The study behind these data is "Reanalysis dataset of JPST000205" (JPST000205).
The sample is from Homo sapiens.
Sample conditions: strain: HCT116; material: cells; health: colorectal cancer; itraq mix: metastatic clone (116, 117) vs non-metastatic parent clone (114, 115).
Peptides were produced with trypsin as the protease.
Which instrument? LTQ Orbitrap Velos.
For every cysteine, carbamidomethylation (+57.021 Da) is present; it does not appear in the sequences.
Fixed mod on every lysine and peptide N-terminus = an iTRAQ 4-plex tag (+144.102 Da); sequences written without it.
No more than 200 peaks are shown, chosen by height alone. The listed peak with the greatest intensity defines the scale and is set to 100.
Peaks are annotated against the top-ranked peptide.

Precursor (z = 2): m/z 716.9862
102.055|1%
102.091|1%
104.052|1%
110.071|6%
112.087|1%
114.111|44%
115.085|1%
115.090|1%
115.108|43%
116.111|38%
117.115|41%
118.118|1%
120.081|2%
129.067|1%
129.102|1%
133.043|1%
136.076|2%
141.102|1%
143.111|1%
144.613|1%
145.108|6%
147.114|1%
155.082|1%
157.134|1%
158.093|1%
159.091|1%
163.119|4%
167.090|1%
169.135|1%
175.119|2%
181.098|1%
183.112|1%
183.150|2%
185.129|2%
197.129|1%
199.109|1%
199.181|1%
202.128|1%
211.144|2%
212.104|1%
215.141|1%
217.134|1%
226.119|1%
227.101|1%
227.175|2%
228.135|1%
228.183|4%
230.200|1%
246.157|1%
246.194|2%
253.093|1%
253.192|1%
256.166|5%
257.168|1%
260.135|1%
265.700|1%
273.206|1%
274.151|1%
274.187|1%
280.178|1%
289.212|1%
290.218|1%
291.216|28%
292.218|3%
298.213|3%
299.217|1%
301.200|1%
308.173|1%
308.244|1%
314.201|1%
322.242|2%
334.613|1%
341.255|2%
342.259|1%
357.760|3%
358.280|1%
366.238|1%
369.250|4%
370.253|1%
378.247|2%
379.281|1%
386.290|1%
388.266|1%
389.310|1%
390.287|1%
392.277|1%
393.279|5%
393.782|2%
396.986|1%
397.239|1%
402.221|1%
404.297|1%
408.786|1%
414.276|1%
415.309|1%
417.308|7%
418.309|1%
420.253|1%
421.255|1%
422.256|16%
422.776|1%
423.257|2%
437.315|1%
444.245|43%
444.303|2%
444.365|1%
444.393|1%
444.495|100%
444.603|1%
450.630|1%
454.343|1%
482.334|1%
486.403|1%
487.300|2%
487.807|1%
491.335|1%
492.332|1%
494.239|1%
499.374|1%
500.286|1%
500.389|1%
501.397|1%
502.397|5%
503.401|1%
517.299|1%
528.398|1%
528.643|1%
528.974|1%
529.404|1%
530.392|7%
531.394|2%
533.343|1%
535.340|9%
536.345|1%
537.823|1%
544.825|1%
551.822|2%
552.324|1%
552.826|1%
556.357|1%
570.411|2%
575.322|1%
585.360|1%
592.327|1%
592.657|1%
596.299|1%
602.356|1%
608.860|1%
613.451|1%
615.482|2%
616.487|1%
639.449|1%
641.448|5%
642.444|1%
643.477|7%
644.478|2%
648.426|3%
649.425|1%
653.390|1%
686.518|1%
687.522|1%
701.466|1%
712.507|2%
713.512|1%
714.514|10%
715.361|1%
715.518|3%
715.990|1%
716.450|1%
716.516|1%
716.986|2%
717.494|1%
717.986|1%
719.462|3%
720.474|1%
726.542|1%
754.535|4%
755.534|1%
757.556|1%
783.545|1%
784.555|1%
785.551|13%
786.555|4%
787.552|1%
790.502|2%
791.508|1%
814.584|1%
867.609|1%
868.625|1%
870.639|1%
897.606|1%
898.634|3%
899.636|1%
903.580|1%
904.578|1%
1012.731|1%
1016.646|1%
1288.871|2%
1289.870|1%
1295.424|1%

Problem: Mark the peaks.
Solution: reporter ion (114.11) | reporter ion (115.11) | reporter ion (117.12) | reporter ion (116.11) | y1 (291.22) | y2 (422.26) | b5 (785.55) | b4 (714.51) | y3 (535.34) | b3 (643.48) | b2 (530.39) | b1 (417.31) | tag ion (145.11) | int(LAA) (256.17) | a2 (502.40) | b5²⁺ (393.28) | int(ILAA) (369.25) | b5 iso1 (786.56) | b4 iso1 (715.52) | b6 (898.63) | b4²⁺ (357.76) | int(ILA) (298.21) | y5 (719.46) | y1 iso1 (292.22) | y4 (648.43) | y6 (790.50) | a3 (615.48) | parent²⁺ (716.99) | y2 iso1 (423.26) | b3 iso1 (644.48) | b5²⁺ iso1 (393.78) | b2 iso1 (531.39) | y3 iso1 (536.35) | a1 (389.31) | parent²⁺ iso1 (717.49) | y7 (903.58) | b6 iso1 (899.64) | a4 (686.52) | a5 (757.56) | a6 (870.64) | int(ILAA) iso1 (370.25) | a2 iso1 (503.40) | y4 iso1 (649.43) | y1-NH3 (274.19) | reporter ion iso1 (118.12) | y6 iso1 (791.51) | y1-H2O (273.21) | b1 iso1 (418.31) | b5 iso2 (787.55) | y5 iso1 (720.47) | y7 iso1 (904.58) | a3 iso1 (616.49) | int(ILA) iso1 (299.22) | a4 iso1 (687.52) | b4 iso2 (716.52) | immonium M (104.05) | parent²⁺ iso2 (717.99) | int(LAA) iso1 (257.17)

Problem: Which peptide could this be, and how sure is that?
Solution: KILAAIIMK
Assignment confidence: 99%

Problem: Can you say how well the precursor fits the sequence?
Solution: m/z calculated: 716.9861. Resulting error: +0.1 ppm.

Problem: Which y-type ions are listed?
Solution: y1, y2, y3, y4, y5, y6 and y7.

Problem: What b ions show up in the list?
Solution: b1, b2, b3, b4, b5 and b6.

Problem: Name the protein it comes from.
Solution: Double-stranded RNA-specific adenosine deaminase (ADAR, P55265), residues 867 to 875.